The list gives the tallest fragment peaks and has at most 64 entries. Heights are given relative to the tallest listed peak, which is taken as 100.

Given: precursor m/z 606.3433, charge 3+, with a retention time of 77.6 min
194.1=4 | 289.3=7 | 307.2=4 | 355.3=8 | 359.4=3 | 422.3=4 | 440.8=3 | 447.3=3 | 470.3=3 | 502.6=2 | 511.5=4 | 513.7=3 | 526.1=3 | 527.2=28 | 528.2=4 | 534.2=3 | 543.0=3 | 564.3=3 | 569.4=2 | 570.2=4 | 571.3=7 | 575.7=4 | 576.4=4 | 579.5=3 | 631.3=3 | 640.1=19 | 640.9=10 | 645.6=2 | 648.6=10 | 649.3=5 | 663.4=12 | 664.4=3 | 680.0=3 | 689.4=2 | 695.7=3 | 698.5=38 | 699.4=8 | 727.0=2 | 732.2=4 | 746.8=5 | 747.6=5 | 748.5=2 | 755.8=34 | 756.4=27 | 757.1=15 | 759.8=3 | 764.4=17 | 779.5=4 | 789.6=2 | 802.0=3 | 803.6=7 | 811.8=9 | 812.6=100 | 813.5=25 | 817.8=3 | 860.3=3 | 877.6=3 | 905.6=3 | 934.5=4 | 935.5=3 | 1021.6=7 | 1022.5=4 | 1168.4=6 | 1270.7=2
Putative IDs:
#1 GK(+8.01)LDVQFSGLTK(+8.01)GDAVR(+10.01) | 99%
Elemental formula: C60[13C]18H131N15[15N]8O25; Calculated mass: 1816.0053 Da; Precursor error: +1.5 ppm; Share of listed intensity explained: 60%; Backbone bonds with an ion: 13 of 16; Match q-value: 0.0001; Protein match: Filamin-A (FLNA, P21333); Neutral mass: 1816.008 Da; Residues whose order the peaks leave open: G1-K2, A15-R17
Fragment matches:
194.1=4 b2 | 289.3=7 b3-H2O | 307.2=4 b3 | 355.3=8 y3 | 359.4=3 ? | 422.3=4 b4 | 440.8=3 ? | 447.3=3 ? | 470.3=3 y4 | 502.6=2 ? | 511.5=4 y10^2 | 513.7=3 ? | 526.1=3 ? | 527.2=28 y5 | 528.2=4 y5 iso1 | 534.2=3 ? | 543.0=3 ? | 564.3=3 ? | 569.4=2 ? | 570.2=4 ? | 571.3=7 ? | 575.7=4 ? | 576.4=4 ? | 579.5=3 ? | 631.3=3 ? | 640.1=19 y12-H2O^2 | 640.9=10 ? | 645.6=2 ? | 648.6=10 y12^2 | 649.3=5 b6 | 663.4=12 y6 | 664.4=3 y6 iso1 | 680.0=3 ? | 689.4=2 ? | 695.7=3 ? | 698.5=38 y13^2 | 699.4=8 ? | 727.0=2 ? | 732.2=4 ? | 746.8=5 ? | 747.6=5 ? | 748.5=2 ? | 755.8=34 y14^2 | 756.4=27 ? | 757.1=15 ? | 759.8=3 ? | 764.4=17 y7 | 779.5=4 ? | 789.6=2 ? | 802.0=3 ? | 803.6=7 ? | 811.8=9 ? | 812.6=100 y15^2 | 813.5=25 ? | 817.8=3 ? | 860.3=3 ? | 877.6=3 y8 | 905.6=3 ? | 934.5=4 y9 | 935.5=3 y9 iso1 | 1021.6=7 y10 | 1022.5=4 y10 iso1 | 1168.4=6 ? | 1270.7=2 ?

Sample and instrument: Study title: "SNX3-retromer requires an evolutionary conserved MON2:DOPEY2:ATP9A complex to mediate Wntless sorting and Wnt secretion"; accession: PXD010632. Organism: Homo sapiens. Sample conditions: strain: RPE-1; material: cell lysate; extract: GFP nanotrap immunoprecipitation; silac channels: GFP (light), GFP-SNX3 (medium), GFP-SNX12 (heavy). For digestion, trypsin was used. Instrument: LTQ Orbitrap Velos; fragmentation: CID. Fragment tolerance: 0.5 m/z.